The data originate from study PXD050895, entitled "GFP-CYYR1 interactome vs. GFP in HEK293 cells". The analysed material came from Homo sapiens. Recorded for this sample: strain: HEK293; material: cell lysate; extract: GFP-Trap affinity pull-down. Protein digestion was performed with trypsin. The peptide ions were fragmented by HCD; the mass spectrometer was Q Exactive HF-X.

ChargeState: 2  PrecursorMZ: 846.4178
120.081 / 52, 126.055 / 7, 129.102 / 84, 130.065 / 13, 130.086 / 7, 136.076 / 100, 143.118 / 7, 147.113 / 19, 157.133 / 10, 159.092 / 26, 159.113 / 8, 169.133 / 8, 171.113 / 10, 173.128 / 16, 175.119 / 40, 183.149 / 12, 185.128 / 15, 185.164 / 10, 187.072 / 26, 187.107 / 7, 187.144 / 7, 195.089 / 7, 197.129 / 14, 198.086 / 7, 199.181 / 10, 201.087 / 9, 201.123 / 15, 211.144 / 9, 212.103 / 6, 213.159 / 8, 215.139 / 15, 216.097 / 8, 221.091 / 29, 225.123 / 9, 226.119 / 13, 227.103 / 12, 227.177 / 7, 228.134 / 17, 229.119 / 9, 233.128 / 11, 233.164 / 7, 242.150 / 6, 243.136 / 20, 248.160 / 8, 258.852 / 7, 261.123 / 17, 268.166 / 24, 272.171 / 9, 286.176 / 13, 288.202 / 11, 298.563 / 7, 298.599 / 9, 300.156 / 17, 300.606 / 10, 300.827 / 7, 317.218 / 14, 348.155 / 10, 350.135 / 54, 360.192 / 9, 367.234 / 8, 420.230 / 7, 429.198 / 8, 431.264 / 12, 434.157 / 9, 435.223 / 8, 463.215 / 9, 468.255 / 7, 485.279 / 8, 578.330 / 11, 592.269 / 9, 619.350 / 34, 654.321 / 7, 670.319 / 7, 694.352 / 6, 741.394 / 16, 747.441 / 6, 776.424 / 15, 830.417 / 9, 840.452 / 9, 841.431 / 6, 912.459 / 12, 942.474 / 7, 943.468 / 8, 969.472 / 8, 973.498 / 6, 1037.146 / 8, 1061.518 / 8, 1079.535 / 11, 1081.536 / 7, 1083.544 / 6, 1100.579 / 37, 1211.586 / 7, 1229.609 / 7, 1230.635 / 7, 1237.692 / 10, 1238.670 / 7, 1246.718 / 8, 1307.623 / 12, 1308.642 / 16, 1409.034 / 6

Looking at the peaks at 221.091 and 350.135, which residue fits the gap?
The difference is 129.044, which corresponds to glutamate (E), residue mass 129.043.

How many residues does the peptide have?
The peptide is 14 residues long.

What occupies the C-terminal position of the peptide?
L/I (leucine or isoleucine).

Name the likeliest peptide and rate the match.
- YGELEPYVYFNKGL - very high

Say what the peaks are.
Y immonium at 136.076, b3 at 350.135, F immonium at 120.081, y9 at 1100.579, b2 at 221.091, int(GEL) at 300.156, y6 at 741.394, y3 at 317.218, y4 at 431.264, y5 at 578.330, y2-H2O at 171.113, y7 at 840.452, int(PYV) at 360.192, b5 at 592.269, b4 at 463.215, a4 at 435.223, int(GELE) at 429.198, y10 at 1229.609, y10-H2O at 1211.586, y9-NH3 at 1083.544

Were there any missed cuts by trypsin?
The sequence shows 1: after K12.

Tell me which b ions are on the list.
b2, b3, b4 and b5.

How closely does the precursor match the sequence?
Since the calculated m/z is 846.4194, the error works out to -1.9 ppm.